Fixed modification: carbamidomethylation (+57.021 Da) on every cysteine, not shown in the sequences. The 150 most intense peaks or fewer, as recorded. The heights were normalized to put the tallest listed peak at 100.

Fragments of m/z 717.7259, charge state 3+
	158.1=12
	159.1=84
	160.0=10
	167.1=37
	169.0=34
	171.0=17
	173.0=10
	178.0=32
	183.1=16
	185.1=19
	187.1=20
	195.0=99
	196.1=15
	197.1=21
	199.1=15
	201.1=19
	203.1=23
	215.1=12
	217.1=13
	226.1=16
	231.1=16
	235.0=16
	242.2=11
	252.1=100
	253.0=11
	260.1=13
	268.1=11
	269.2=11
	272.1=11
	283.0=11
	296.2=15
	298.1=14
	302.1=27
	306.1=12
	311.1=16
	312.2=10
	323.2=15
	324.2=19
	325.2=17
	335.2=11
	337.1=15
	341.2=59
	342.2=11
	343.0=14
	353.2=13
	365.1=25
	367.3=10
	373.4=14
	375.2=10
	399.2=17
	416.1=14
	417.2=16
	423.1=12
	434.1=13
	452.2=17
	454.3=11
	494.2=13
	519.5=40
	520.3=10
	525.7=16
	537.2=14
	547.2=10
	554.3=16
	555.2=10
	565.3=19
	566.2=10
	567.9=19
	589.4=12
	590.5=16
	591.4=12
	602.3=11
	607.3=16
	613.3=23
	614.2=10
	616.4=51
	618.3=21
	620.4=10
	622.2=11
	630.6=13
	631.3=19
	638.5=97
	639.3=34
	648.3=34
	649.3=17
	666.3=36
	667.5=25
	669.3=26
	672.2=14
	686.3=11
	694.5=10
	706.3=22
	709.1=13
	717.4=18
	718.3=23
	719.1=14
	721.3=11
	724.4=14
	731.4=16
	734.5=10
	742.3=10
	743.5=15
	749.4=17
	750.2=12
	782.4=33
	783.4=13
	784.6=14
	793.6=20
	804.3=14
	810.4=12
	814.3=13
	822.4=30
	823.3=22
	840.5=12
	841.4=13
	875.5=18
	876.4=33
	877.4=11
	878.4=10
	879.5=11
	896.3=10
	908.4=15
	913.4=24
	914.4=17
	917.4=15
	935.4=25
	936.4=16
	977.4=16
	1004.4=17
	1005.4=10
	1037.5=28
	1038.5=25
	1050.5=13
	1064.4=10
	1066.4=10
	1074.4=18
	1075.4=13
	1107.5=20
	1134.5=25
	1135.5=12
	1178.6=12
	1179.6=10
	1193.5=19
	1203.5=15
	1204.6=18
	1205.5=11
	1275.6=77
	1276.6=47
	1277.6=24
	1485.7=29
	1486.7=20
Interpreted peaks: 159.1 -> Imm-W, 167.1 -> a2+, 183.1 -> b4++, 195.0 -> b2+, 252.1 -> b3+, 323.2 -> y2-H2O+, 341.2 -> y2+, 434.1 -> b5-H2O+, 452.2 -> b5+, 454.3 -> y3+, 547.2 -> b6-H2O+, 554.3 -> y10++, 565.3 -> b6+, 638.5 -> y12++, 648.3 -> b7-H2O+, 649.3 -> b7-H2O+ M+1, 666.3 -> b7+, 669.3 -> y6+, 743.5 -> y14++, 782.4 -> y7+, 783.4 -> y7+ M+1, 876.4 -> b9+, 877.4 -> b9+ M+1, 913.4 -> y8+, 914.4 -> y8+ M+1, 1050.5 -> y9+, 1107.5 -> y10+, 1178.6 -> y11+, 1179.6 -> y11+ M+1, 1275.6 -> y12+, 1276.6 -> y12+ M+1, 1485.7 -> y14+, 1486.7 -> y14+ M+1
Ranked matches:
- GHGLSITPLPAGHMIGGTIWK[+8.0142]: 99%
PTMs: a heavy SILAC label on K21 | Molecular formula: C92[13C]6H155N25[15N]2O25S | Calculated monoisotopic mass: 2150.1550 Da | Protein match: Cleavage and polyadenylation specificity factor subunit 2 (CPSF2, Q9P2I0) | Location: 141-161 | Measured neutral mass: 2150.156 Da | Order not fixed by the main ion series: G1-H2, P8-L9, G16-T18, W20-K21

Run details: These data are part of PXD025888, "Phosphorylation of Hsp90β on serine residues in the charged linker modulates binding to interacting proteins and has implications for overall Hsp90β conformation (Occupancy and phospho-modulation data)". In terms of species, the sample is from Homo sapiens. Instrument | Orbitrap Fusion. Fragments were measured at unit resolution, so match them within 0.5 m/z.